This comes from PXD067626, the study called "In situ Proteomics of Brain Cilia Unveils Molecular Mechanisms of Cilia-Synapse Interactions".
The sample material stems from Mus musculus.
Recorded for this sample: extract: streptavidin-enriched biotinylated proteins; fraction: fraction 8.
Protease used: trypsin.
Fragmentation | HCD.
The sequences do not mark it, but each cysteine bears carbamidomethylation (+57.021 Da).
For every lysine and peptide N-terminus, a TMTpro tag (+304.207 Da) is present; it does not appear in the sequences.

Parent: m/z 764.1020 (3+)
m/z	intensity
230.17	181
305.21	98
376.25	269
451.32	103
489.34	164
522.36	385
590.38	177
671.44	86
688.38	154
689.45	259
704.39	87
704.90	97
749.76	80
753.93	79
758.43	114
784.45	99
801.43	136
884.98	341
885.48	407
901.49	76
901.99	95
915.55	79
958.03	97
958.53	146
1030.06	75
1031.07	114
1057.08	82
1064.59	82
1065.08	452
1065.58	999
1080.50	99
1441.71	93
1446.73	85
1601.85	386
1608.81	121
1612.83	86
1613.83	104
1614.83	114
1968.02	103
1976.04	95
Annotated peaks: y1 451.32; y2 522.36; y9++ 688.38; y11 1601.85; y11++ 801.43; y13++ 901.49; y14++ 958.03; b1 376.25; b2 489.34; b3 590.38; b4 689.45; b6 915.55; b4-H2O 671.44; prec-NH3+++ 758.43; whole tag 305.21; y13++ 13C 901.99; y14++ 13C 958.53
Candidate: ALTVPELTQQVFDAK, carrying a sodium ion in place of a proton (+21.982 Da) at an undetermined site (confidence 0.90)
Protein's organism: Mus musculus
Measured neutral mass: 2289.284 Da